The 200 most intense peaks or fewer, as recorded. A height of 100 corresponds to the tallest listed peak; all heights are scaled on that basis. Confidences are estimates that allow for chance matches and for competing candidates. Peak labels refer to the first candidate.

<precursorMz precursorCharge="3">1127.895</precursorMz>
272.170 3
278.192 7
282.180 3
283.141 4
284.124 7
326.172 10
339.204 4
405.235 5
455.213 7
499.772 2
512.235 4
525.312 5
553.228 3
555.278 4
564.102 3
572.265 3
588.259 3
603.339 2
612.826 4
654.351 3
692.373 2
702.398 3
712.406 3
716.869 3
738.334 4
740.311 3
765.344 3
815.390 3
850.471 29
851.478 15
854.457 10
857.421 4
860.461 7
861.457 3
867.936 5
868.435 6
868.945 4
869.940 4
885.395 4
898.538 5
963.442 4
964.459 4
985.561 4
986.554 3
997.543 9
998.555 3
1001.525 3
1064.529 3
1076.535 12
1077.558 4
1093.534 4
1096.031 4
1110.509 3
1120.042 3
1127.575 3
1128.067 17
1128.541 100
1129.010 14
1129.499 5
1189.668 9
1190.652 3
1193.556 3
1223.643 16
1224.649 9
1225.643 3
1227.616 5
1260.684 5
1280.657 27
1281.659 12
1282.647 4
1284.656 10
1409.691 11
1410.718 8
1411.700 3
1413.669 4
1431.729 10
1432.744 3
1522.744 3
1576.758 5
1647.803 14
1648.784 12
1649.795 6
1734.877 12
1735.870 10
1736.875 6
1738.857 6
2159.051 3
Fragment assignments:
- 339.204: y3
- 525.312: y5
- 654.351: y6
- 850.471: y8
- 997.543: y9
- 1223.643: y11
- 1280.657: y12
- 1409.691: y13
- 1734.877: y16
- 867.936: y16^2
- 555.278: b6
- 963.442: b10
- 1076.535: b11
- 1576.758: b17
- 1647.803: b18
- 2159.051: b23
- 1096.031: y22-18^2
- 815.390: b18-18^2
- 284.124: int. DPA
- 326.172: int. PDL
- 455.213: int. PDLE
- 512.235: int. PDLEG
- 851.478: y8 iso1
- 868.435: y16^2 iso1
- 868.945: y16^2 iso2
- 998.555: y9 iso1
- 1224.649: y11 iso1
- 1225.643: y11 iso2
- 1281.659: y12 iso1
- 1735.870: y16 iso1
- 1736.875: y16 iso2
Top candidate: TDPAGLSSPHLPGTSSAAPDLEGPEFPVESVASR(+6)
Confidence: fairly high
Monoisotopic mass: 3380.6468 Da; Share of listed intensity explained: 42%; Protein match: Polycomb group protein ASXL1 (ASXL1, Q8IXJ9); Location: 456-489; Organism: Homo sapiens; Observed mass: 3380.663 Da

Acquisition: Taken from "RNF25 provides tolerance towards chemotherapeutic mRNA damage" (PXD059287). This sample is of Homo sapiens origin. The study asks how cells tolerate RNA damage caused by the chemotherapeutic nucleoside analogue azacytidine, and identifies RNF25 as a resistance factor and GCN1/GCN2 as mediators of the integrated stress response. Triple-SILAC-labelled HAP1 cells of different genotypes (control AAVS, RNF25, GCN1 or GCN2 knockout) were treated with cytidine or azacytidine for 4 hours. Labels were pooled, and ubiquitylome (diGly) and phosphoproteome enrichments were analysed. Recorded for this sample: strain: HAP1; material: cells; dose: 5 µM; time: 4 hours; extract: diGly (ubiquitin remnant) peptide enrichment. The enzyme used for digestion was trypsin. Recorded with HCD fragmentation (instrument: Q Exactive Plus).